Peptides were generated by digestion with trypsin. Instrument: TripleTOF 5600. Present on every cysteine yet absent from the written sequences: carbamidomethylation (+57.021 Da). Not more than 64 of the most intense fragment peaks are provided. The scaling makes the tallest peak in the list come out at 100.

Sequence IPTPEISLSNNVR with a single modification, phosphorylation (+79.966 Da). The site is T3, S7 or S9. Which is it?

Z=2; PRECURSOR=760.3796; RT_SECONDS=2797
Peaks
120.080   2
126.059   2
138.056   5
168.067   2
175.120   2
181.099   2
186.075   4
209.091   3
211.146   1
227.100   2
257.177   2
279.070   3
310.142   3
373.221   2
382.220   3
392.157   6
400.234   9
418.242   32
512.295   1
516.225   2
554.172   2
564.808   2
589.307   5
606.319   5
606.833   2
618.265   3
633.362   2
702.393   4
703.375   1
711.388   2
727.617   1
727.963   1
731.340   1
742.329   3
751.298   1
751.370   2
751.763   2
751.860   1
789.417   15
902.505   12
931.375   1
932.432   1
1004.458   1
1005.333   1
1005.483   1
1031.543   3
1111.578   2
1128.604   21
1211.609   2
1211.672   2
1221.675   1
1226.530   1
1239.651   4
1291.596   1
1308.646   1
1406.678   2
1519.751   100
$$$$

T3 carries the modification: IPT[Phospho]PEISLSNNVR. The ions y7 at 789.417, y8 at 902.505 and y10 at 1128.604 fit T3 and not S7. The signal assigned to y7 at 789.417, y8 at 902.505 and y10 at 1128.604 is compatible with T3 and not with S9.

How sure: confident, 99%
Fragment annotation:
175.12,y1
211.15,b2
392.16,b3
564.81,y10^2
589.31,y5
606.32,y11-H3PO4^2
618.27,b5
633.36,b6-H3PO4
702.39,y6
711.39,precursor-H3PO4^2
731.34,b6
751.37,precursor-H2O^2
751.86,precursor-NH3^2
789.42,y7
902.51,y8
1031.54,y9
1111.58,y10-NH3
1128.60,y10
1291.60,y11-H2O
1406.68,y12
1519.75,precursor